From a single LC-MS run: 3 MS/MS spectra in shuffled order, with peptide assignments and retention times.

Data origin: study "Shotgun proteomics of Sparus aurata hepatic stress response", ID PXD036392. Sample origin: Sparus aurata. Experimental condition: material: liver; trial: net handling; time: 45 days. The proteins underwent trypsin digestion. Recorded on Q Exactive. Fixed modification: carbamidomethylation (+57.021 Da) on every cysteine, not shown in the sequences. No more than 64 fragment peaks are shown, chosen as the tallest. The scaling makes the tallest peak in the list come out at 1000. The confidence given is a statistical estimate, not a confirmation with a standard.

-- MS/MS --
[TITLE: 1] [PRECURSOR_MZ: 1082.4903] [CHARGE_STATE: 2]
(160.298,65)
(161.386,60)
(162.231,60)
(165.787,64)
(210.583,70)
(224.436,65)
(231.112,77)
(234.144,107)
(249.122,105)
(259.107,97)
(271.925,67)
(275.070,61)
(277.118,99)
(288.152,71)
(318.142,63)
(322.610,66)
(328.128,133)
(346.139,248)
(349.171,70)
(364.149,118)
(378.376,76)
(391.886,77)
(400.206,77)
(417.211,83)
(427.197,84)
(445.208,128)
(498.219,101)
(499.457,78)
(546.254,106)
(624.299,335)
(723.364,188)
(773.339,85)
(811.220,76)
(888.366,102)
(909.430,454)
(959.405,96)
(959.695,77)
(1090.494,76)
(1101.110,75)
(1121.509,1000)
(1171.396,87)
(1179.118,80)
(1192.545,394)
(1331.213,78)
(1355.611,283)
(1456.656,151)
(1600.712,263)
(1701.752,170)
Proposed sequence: EFSVTGSTYAPDGEVFQDSK [99%]
Peak labels:
ion	m/z
y2	234.144
a2	249.122
b2-H2O	259.107
b2	277.118
int(SVT)	288.152
b3-H2O	346.139
y3	349.171
b3	364.149
b4-H2O	445.208
int(PDGEV)	498.219
b5-H2O	546.254
y5	624.299
y6	723.364
y8	909.430
y10	1121.509
y11	1192.545
y12	1355.611
y13	1456.656
y15	1600.712
y16	1701.752
tR = 97.9 min

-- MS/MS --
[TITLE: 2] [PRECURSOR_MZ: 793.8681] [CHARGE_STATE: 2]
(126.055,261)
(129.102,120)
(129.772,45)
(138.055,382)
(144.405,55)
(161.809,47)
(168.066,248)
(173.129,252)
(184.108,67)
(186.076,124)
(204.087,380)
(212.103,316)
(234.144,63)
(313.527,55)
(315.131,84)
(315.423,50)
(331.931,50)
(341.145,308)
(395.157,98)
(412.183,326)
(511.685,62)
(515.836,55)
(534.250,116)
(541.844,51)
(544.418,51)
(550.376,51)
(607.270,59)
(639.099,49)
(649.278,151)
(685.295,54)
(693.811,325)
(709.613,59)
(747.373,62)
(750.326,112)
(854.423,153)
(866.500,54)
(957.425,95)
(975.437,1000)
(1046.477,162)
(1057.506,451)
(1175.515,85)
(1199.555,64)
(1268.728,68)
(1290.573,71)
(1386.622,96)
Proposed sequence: TVPNEAPQTN[Deamidated]GNESK [98%]
Peak labels:
ion	m/z
y1-H2O	129.102
a2	173.129
y2	234.144
int(NEA)	315.131
int(PNE)	341.145
int(PNEA)	412.183
y5	534.250
y6	649.278
y13-NH3^2	685.295
y13^2	693.811
y7	750.326
y9-H2O	957.425
y9	975.437
y10	1046.477
y11	1175.515
y13	1386.622
tR = 21.0 min

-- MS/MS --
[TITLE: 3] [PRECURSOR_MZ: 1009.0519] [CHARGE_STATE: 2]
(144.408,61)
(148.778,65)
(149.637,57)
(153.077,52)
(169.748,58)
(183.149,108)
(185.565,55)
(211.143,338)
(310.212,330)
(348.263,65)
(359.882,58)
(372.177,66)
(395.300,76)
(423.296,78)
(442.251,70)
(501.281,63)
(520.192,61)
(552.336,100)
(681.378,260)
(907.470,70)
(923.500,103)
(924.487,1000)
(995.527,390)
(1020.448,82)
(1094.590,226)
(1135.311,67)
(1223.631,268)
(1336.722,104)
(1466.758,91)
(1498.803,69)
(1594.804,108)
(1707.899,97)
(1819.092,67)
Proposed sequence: PLVIEEIEVAPPQANELR [99%]
Peak labels:
ion	m/z
a2	183.149
b2	211.143
b3	310.212
int(IEE)	372.177
a4	395.300
b4	423.296
b5	552.336
b6	681.378
y8-NH3	907.470
b8	923.500
y8	924.487
y9	995.527
y10	1094.590
y11	1223.631
y12	1336.722
y14	1594.804
y15	1707.899
tR = 122.2 min